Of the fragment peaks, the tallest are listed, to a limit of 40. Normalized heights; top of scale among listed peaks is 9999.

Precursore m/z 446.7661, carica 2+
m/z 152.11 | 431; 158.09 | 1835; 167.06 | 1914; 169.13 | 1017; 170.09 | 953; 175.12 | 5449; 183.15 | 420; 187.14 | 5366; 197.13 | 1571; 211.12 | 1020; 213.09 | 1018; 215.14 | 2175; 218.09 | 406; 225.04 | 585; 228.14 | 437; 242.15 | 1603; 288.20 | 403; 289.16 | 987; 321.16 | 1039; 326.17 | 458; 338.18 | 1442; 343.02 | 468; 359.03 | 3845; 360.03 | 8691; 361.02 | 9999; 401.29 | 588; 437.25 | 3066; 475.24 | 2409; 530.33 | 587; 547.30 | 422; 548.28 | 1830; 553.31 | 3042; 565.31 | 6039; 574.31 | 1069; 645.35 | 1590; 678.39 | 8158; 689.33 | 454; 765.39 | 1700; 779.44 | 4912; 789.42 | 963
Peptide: LTLQVYR
Est. probability: 99%
Lower-ranked matches: none
Mods: none
Chemical formula: C41H69N11O11
Calculated mass: 891.5178 Da
Intensity explained: 50%
Bond coverage: 6 of 6
Organism: Pseudomonas aeruginosa
Observed mass: 891.518 Da
Residues the ladder does not order: none
Ion assignments:
m/z 152.11 | 431 "none"; 158.09 | 1835 "y1-NH3"; 167.06 | 1914 "none"; 169.13 | 1017 "none"; 170.09 | 953 "none"; 175.12 | 5449 "y1"; 183.15 | 420 "none"; 187.14 | 5366 "a2"; 197.13 | 1571 "b2-H2O"; 211.12 | 1020 "none"; 213.09 | 1018 "none"; 215.14 | 2175 "b2"; 218.09 | 406 "none"; 225.04 | 585 "none"; 228.14 | 437 "none"; 242.15 | 1603 "int. LQ"; 288.20 | 403 "none"; 289.16 | 987 "none"; 321.16 | 1039 "y2-NH3"; 326.17 | 458 "none"; 338.18 | 1442 "y2"; 343.02 | 468 "none"; 359.03 | 3845 "none"; 360.03 | 8691 "none"; 361.02 | 9999 "none"; 401.29 | 588 "none"; 437.25 | 3066 "y3"; 475.24 | 2409 "none"; 530.33 | 587 "none"; 547.30 | 422 "y4-H2O"; 548.28 | 1830 "y4-NH3"; 553.31 | 3042 "none"; 565.31 | 6039 "y4"; 574.31 | 1069 "none"; 645.35 | 1590 "none"; 678.39 | 8158 "y5"; 689.33 | 454 "none"; 765.39 | 1700 "none"; 779.44 | 4912 "y6"; 789.42 | 963 "none"

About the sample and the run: The analysed material came from Pseudomonas aeruginosa PAO1. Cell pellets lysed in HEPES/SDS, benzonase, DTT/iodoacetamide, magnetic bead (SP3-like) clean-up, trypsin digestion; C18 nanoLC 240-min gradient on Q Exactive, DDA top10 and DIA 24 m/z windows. Experimental condition: material: cells; medium: M9 minimal medium; time: 16 h (mid-log phase). The protease used was trypsin. The mass spectrometer used for acquisition was Q Exactive.